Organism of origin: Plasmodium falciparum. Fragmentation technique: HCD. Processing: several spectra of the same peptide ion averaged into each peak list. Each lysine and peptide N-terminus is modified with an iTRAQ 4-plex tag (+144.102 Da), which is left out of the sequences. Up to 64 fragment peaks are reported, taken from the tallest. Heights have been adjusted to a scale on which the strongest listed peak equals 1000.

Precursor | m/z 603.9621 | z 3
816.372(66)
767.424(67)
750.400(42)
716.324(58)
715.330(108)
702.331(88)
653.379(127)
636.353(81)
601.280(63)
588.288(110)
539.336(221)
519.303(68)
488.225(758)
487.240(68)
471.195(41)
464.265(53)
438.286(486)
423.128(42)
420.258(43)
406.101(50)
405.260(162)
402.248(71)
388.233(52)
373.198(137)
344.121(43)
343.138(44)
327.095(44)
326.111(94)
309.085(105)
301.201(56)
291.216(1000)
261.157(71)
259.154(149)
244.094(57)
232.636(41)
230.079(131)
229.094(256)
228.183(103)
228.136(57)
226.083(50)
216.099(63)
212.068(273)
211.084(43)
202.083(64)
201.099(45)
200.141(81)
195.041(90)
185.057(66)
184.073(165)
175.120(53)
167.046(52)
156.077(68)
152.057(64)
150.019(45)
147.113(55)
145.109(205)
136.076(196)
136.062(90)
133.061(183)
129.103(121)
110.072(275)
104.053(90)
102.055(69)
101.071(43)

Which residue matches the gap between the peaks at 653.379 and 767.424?
It works out to 114.045, which fits asparagine (N) (residue mass 114.043).

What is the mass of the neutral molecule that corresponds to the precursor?
Neutral mass: 1808.864 Da; formula: (m/z − 1.00728) × 3.

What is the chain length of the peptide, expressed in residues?
Length: 13 residues.

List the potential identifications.
1. NNDVNNNNNNTFK | almost certain, 99%

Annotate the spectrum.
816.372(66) n/a
767.424(67) y5
750.400(42) y5-NH3
716.324(58) n/a
715.330(108) n/a
702.331(88) n/a
653.379(127) y4
636.353(81) y4-NH3
601.280(63) n/a
588.288(110) n/a
539.336(221) y3
519.303(68) n/a
488.225(758) b3
487.240(68) n/a
471.195(41) b3-NH3
464.265(53) n/a
438.286(486) y2
423.128(42) n/a
420.258(43) n/a
406.101(50) n/a
405.260(162) n/a
402.248(71) n/a
388.233(52) n/a
373.198(137) b2
344.121(43) n/a
343.138(44) int(NNN)
327.095(44) n/a
326.111(94) n/a
309.085(105) n/a
301.201(56) n/a
291.216(1000) y1
261.157(71) n/a
259.154(149) b1
244.094(57) n/a
232.636(41) n/a
230.079(131) int(ND)
229.094(256) int(NN)
228.183(103) n/a
228.136(57) n/a
226.083(50) n/a
216.099(63) int(NT)
212.068(273) n/a
211.084(43) n/a
202.083(64) int(ND-CO)
201.099(45) int(NN-CO)
200.141(81) n/a
195.041(90) n/a
185.057(66) n/a
184.073(165) n/a
175.120(53) n/a
167.046(52) n/a
156.077(68) n/a
152.057(64) n/a
150.019(45) n/a
147.113(55) n/a
145.109(205) intact tag
136.076(196) n/a
136.062(90) n/a
133.061(183) n/a
129.103(121) n/a
110.072(275) n/a
104.053(90) n/a
102.055(69) n/a
101.071(43) n/a

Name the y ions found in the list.
y1, y2, y3, y4 and y5.

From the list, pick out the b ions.
b1, b2 and b3.

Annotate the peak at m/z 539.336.
The signal at m/z 539.336 corresponds to y3, namely the last 3 residues (TFK), charge 1+.